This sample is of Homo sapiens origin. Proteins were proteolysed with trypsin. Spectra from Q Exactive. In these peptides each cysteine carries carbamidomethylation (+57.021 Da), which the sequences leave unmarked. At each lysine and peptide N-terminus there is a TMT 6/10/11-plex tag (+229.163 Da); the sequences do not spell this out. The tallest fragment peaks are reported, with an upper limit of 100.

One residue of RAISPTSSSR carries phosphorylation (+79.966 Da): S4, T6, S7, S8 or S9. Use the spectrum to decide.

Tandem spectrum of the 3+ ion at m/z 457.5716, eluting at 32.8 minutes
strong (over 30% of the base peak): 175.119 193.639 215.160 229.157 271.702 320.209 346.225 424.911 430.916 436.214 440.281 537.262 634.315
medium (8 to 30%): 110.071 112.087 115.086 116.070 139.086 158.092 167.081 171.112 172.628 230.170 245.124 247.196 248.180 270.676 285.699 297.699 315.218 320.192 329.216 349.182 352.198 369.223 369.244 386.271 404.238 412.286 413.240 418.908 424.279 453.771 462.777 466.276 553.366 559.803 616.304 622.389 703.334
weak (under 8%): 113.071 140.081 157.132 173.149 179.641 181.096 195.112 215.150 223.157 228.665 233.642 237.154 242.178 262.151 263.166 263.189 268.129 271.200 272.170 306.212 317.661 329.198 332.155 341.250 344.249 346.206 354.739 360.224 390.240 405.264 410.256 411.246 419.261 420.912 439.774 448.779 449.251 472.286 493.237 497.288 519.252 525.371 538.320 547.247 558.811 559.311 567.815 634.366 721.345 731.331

It is S4, and not T6, that fits y6(2+) at 317.661, y5 at 537.262 and y6 at 634.315. The site that agrees with y4 at 436.214, y5 at 537.262 and y6 at 634.315 is S4 and not S7. The evidence from y4 at 436.214, y5 at 537.262 and y6 at 634.315 fits S4 and not S8. The modified site is S4, giving RAIS[Phospho]PTSSSR.

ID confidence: near certain, 99%
Identified fragments:
112.087 → immonium R-NH3
158.092 → y1-NH3
175.119 → y1
193.639 → b1(2+)
229.157 → b2(2+)
230.170 → cleaved tag
245.124 → y2-NH3
262.151 → y2
285.699 → b3(2+)
317.661 → y6(2+)
320.209 → b4-H3PO4(2+)
332.155 → y3-NH3
349.182 → y3
386.271 → b1
419.261 → b6-H3PO4(2+)
424.911 → prec-H3PO4(3+)
436.214 → y4
440.281 → b2-NH3
462.777 → b7-H3PO4(2+)
519.252 → y5-H2O
537.262 → y5
553.366 → b3-NH3
616.304 → y6-H2O
634.315 → y6
703.334 → y7-H3PO4